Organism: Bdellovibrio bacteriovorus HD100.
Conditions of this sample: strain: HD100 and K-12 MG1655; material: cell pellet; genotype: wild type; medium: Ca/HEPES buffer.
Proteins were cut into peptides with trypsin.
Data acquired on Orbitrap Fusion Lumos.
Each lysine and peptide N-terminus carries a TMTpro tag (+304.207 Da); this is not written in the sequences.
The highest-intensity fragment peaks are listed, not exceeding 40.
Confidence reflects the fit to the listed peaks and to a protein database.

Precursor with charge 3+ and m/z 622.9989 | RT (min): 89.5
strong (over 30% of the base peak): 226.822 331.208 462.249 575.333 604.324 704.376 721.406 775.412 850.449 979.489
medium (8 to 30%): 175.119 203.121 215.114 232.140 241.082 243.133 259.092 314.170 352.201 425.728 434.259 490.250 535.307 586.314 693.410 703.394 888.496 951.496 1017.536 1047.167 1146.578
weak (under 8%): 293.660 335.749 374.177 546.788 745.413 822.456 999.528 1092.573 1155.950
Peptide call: ETSVEELAELMVGR 99%
Molecular formula: C73[13C]7H136N18[15N]2O28S
Calculated mass: 1865.9729 Da
Mass error: +1.0 ppm
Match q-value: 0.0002
Observed mass: 1865.975 Da
Stretches of unproven order: S3-V4
Annotated peaks: 775.41 y7 | 979.49 b6 | 704.38 y6 | 721.41 b4 | 850.45 b5 | 575.33 y5 | 462.25 y4 | 604.32 b3-H2O | 331.21 y3 | 259.09 internal EE | 888.50 y8 | 232.14 y2 | 1017.54 y9 | 434.26 b1 | 175.12 y1 | 693.41 a4 | 703.39 b4-H2O | 951.50 a6 | 314.17 internal ELA | 535.31 b2 | 241.08 internal EE-H2O | 1146.58 y10 | 243.13 internal EL | 215.11 y2-NH3 | 1092.57 b7 | 822.46 a5 | 999.53 y9-H2O | 374.18 internal ELM